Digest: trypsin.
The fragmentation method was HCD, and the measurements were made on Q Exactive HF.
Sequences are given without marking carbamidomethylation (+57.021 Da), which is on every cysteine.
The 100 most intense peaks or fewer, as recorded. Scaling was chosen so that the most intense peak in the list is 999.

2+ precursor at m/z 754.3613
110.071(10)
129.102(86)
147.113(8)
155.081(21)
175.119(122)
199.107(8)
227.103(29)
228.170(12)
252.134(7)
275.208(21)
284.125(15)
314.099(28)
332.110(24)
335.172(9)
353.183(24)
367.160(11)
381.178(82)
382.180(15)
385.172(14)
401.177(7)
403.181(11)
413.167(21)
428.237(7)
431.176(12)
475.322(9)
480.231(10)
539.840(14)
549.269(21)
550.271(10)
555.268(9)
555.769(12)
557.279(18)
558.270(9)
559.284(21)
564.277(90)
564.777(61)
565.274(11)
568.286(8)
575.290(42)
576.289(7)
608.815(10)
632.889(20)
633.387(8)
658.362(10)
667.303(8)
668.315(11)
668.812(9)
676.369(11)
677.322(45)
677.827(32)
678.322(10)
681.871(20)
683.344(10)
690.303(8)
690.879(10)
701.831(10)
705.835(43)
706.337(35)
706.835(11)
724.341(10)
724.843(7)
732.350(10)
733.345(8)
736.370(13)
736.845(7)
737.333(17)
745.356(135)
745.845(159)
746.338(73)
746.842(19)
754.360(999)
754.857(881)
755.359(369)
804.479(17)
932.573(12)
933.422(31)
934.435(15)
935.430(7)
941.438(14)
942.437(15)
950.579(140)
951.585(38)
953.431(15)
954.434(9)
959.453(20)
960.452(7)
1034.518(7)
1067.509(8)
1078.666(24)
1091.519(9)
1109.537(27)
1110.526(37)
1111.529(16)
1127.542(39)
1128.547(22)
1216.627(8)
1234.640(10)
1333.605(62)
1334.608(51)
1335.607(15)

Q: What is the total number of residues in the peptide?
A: Residue count: 14.

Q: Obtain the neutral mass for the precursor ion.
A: The expression (m/z − 1.00728) × 2 evaluates to 1506.708 Da.

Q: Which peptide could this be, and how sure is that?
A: PGPEPAPATDERDR (very high)

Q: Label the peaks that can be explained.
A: 754.360 -> prec(2+); 754.857 -> prec(2+) 13C; 755.359 -> prec(2+) 13C2; 745.845 -> prec-17(2+); 745.356 -> prec-18(2+); 175.119 -> y1; 564.277 -> y10(2+); 381.178 -> b4; 1333.605 -> b13; 564.777 -> y10(2+) 13C; 1334.608 -> b13 13C; 677.322 -> y12(2+); 705.835 -> y13(2+); 575.290 -> y4; 1127.542 -> y10; 1110.526 -> y10-17; 706.337 -> y13(2+) 13C; 677.827 -> y12(2+) 13C; 933.422 -> b10; 227.103 -> int(PE); 1109.537 -> y10-18; 353.183 -> a4; 1128.547 -> y10 13C; 155.081 -> b2; 549.269 -> b6; 959.453 -> y8; 557.279 -> y4-18; 1111.529 -> y10-17 13C; 942.437 -> y8-17; 284.125 -> int(GPE); 382.180 -> b4 13C; 1335.607 -> b13 13C2; 385.172 -> int(PATD); 941.438 -> y8-18; 555.769 -> y10-17(2+); 565.274 -> y10(2+) 13C2; 706.835 -> y13(2+) 13C2; 668.315 -> y12-18(2+); 550.271 -> b6 13C; 480.231 -> y8(2+); 668.812 -> y12-18(2+) 13C; 555.268 -> y10-18(2+); 199.107 -> int(PE-28); 667.303 -> b13(2+); 401.177 -> int(DER); 252.134 -> b3; 576.289 -> y4 13C; 960.452 -> y8 13C; 428.237 -> y3-18